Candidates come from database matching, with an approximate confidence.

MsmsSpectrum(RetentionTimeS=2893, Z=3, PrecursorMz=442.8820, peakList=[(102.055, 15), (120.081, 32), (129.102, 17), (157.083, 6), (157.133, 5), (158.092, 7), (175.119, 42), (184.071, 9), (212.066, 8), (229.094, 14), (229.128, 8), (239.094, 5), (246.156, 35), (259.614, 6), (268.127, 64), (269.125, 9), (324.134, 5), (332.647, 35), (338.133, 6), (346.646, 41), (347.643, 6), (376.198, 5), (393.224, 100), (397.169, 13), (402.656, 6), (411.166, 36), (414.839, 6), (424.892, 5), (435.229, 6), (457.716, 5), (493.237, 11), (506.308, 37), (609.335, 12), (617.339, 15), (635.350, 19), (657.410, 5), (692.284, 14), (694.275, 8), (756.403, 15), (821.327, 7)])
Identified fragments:
mz,ion
175.119,y1
246.156,y2
393.224,y3
506.308,y4
635.350,y5
457.716,y8(2+)
493.237,y9(2+)
229.094,b2
821.327,b8
158.092,y1-NH3
229.128,y2-NH3
376.198,y3-NH3
617.339,y5-H2O
212.066,b2-NH3
102.055,E immonium
120.081,F immonium
Candidate sequences:
  NNLAGAEELFAR with a sodium ion in place of a proton (+21.982 Da) (unlocalised) (prob. 90%)
Observed mass: 1325.624 Da

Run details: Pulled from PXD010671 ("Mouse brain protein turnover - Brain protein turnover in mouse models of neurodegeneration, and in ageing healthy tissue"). Sample: Mus musculus. Sample conditions: medium: heavy lysine (13C6-lysine) diet. enzyme=trypsin. Acquisition: HCD on Q Exactive.